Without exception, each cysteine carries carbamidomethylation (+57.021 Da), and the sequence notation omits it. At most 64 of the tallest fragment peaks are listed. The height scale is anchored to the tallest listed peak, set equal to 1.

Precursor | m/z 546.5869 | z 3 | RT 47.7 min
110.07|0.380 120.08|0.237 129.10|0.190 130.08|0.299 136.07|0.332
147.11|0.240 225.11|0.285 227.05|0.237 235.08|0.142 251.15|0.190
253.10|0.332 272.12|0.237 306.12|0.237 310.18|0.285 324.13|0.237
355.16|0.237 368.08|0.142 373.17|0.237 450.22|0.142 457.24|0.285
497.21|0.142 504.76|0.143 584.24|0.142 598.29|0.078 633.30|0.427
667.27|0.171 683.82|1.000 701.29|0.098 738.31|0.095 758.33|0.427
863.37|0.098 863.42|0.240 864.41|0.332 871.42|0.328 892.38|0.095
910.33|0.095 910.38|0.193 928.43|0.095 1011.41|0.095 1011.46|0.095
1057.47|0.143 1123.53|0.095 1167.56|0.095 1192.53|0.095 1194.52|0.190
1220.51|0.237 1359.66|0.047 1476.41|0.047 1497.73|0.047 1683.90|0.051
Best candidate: DGVTAADHLGEDFYK
Match probability: 0.99
Formula: C72H104N18O26
Calculated monoisotopic mass: 1636.7369 Da
Explained intensity: 55%
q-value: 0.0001
Observed mass: 1636.739 Da
Stretches of unproven order: D1-V3, D7-H8, G10-D12
Identified fragments: 110.07 is H immonium | 120.08 is F immonium | 129.10 is y(1)-H2O | 130.08 is y(1)-NH3 | 136.07 is Y immonium | 147.11 is y(1) | 272.12 is b(3) | 310.18 is y(2) | 324.13 is int(ADH) | 355.16 is b(4)-H2O | 373.17 is b(4) | 457.24 is y(3) | 633.30 is y(11)^2+ | 683.82 is y(12)^2+ | 758.33 is y(6) | 871.42 is y(7) | 1123.53 is y(9) | 1194.52 is y(10)

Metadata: Experimental condition: organism: Hordeum vulgare; strain: Golden Promise; material: embryo; extract: phosphopeptide enrichment (HAMMOC, titania). Proteins were cut into peptides with trypsin. The mass spectrometer used for acquisition was TripleTOF 5600.